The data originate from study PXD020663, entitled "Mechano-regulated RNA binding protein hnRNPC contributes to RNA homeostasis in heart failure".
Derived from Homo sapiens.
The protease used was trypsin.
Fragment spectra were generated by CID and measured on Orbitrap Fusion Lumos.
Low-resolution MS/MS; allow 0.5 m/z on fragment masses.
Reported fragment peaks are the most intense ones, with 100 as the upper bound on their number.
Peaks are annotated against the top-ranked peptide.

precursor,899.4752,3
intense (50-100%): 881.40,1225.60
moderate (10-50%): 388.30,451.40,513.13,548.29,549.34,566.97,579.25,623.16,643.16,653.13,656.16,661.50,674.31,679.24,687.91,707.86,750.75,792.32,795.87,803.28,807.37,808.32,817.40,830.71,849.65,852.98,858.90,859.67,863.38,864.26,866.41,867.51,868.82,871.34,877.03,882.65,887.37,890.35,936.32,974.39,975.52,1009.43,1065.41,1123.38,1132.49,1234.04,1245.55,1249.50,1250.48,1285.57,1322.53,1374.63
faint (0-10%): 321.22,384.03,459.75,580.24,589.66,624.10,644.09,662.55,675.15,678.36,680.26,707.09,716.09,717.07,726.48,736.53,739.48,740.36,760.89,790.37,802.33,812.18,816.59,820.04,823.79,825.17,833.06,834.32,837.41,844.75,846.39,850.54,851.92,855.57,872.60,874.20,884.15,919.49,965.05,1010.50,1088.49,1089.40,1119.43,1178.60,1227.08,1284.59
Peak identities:
- 451.40: y(1)
- 589.66: y(6)++
- 623.16: b(8)++
- 661.50: y(8)++
- 679.24: y(2)
- 680.26: y(2) iso1
- 687.91: b(9)++
- 726.48: y(9)++
- 750.75: b(11)-H2O++
- 790.37: y(3)-H2O
- 803.28: b(4)
- 807.37: b(12)-H2O++
- 816.59: b(12)++
- 881.40: b(13)++
- 936.32: y(4)
- 1009.43: b(15)++
- 1065.41: y(5)
- 1123.38: b(16)++
- 1132.49: b(7)
- 1178.60: y(6)
- 1245.55: b(8)
- 1322.53: y(8)
- 1374.63: b(9)
Matches:
#1 [TMTpro]-LEQQVDDLEGSLEQEK[Succinyl]K[TMTpro] [probable, 90%]
Precursor error: -0.4 ppm; Matched intensity: 35%; Measured neutral mass: 2695.404 Da; Stretches of unproven order: L1-Q4, V5-D7, G10-S11, Q14-E15